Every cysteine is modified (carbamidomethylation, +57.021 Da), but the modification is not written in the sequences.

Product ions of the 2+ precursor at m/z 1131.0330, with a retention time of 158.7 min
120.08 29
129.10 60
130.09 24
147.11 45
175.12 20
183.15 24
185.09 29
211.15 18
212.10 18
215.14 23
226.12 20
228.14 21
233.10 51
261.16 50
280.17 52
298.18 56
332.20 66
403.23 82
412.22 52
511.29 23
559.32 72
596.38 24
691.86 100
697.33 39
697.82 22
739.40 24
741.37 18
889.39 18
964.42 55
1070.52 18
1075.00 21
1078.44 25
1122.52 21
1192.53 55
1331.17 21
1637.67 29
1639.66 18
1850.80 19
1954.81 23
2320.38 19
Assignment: IPSLN(+0.98)VDCAVLDCEDGVAANK
Estimated confidence: 98%
Protein: Citramalyl-CoA lyase, mitochondrial (CLYBL, Q8N0X4); Residues: 62-82; Taxon: Homo sapiens; Measured neutral mass: 2260.051 Da
Explained peaks: y1-H2O 129.10 | y1-NH3 130.09 | y1 147.11 | a2 183.15 | internal-PS 185.09 | b2 211.15 | internal-GVA 228.14 | y2 261.16 | b3-H2O 280.17 | b3 298.18 | y3 332.20 | y4 403.23 | y6 559.32 | b10 1070.52 | y10 1078.44 | precursor-NH3++ 1122.52 | y17 1850.80

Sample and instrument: The origin of the sample is Homo sapiens. Sample details: method: Q Exactive, LC-MS/MS. Proteolysis was carried out with trypsin. Spectra were acquired by HCD fragmentation.